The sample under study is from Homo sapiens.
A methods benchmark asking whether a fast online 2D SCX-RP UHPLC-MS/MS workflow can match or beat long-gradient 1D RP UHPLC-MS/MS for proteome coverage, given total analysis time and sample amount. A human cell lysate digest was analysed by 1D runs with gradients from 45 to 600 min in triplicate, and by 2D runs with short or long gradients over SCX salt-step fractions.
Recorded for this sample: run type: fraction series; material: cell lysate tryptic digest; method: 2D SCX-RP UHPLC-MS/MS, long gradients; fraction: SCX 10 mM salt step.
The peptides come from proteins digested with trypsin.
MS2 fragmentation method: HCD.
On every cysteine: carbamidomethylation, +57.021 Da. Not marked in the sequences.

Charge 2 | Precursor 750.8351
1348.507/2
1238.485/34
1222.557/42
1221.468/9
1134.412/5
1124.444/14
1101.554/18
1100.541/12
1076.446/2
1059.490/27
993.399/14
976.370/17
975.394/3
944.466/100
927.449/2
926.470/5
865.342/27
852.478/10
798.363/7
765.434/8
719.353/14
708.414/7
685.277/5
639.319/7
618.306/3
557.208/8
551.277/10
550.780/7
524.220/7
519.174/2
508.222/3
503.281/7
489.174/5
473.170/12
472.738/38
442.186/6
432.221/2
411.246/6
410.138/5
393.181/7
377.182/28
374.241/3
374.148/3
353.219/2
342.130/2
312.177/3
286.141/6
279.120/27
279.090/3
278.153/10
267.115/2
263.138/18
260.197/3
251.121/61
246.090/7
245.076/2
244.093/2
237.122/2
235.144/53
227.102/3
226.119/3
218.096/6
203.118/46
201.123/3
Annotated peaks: 260.197 is y(2) | 374.241 is y(3) | 503.281 is y(4) | 618.306 is y(5) | 719.353 is y(6) | 944.466 is y(8) | 472.738 is y(8)^2+ | 1059.490 is y(9) | 1222.557 is y(10) | 279.120 is b(2) | 442.186 is b(3) | 557.208 is b(4) | 926.470 is y(8)-H2O | 927.449 is y(8)-NH3 | 865.342 is b(7)-H2O | 251.121 is a(2) | 226.119 is PQ internal | 244.093 is Q(deam)N internal | 245.076 is DQ(deam) internal | 410.138 is MYD internal | 685.277 is PQTDQ(deam)N internal
Candidates, best first:
  FMYDPQTDQ(deam)NIK 0.95
Modified residues: deamidation on Q9 | Source protein: Ubiquitin carboxyl-terminal hydrolase 7 (USP7, Q93009) | Taxon: Homo sapiens | Measured neutral mass: 1499.656 Da | Stretches of unproven order: F1-M2, P5-Q6, I11-K12